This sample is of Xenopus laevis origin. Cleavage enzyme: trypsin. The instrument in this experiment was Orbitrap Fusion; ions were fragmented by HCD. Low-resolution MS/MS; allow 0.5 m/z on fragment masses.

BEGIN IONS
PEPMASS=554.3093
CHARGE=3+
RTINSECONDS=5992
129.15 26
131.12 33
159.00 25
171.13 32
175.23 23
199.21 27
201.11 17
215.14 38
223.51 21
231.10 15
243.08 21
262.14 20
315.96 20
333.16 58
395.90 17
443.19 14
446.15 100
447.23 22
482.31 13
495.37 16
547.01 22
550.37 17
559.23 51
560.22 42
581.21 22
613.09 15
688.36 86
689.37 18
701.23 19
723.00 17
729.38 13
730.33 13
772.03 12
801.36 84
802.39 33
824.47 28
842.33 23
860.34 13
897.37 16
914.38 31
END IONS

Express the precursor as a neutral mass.
Neutral mass = 3 × (m/z − 1.00728) = 1659.906 Da.

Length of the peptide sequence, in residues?
16 residues in total.

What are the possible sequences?
GTGTTESILIEILASR
Estimated confidence: almost certain, 99%

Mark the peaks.
a(2)	131.12
b(2)	159.00
y(1)	175.23
y(4) 2+	223.51
y(2)	262.14
y(3)	333.16
y(4)	446.15
y(4) M+1	447.23
b(6)	547.01
y(5)	559.23
y(6)	688.36
y(6) M+1	689.37
y(7)	801.36
b(9)-H2O	842.33
b(9)	860.34
y(8)	914.38

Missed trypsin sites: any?
None.

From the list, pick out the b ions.
b2, b6 and b9.